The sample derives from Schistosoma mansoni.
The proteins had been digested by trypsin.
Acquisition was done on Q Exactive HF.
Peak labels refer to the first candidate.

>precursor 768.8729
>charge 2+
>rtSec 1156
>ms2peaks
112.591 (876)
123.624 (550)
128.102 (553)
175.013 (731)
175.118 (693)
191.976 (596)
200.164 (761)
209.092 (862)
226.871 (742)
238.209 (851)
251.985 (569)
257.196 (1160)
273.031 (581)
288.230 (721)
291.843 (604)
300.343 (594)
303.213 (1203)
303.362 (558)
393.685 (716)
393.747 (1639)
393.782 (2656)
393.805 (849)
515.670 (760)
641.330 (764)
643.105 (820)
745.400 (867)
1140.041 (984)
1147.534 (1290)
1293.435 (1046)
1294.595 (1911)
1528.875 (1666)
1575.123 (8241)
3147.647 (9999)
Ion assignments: y(1) 175.118, y(2) 303.213, y(6) 745.400, y(10) 1147.534, y(11) 1294.595
Potential peptides:
* NKFESGEVNNDKR	0.90
Mods: none
Molecular formula: C63H101N21O24
Theoretical neutral mass: 1535.7328 Da
Mass error: -1.0 ppm
Cleavages seen: 5 of 12
Source protein: LIM zinc-binding domain-containing protein (A0A3Q0KKZ5)
Location: 68-80
Observed mass: 1535.731 Da
Order not fixed by the main ion series: N1-K2, E4-E7, V8-D11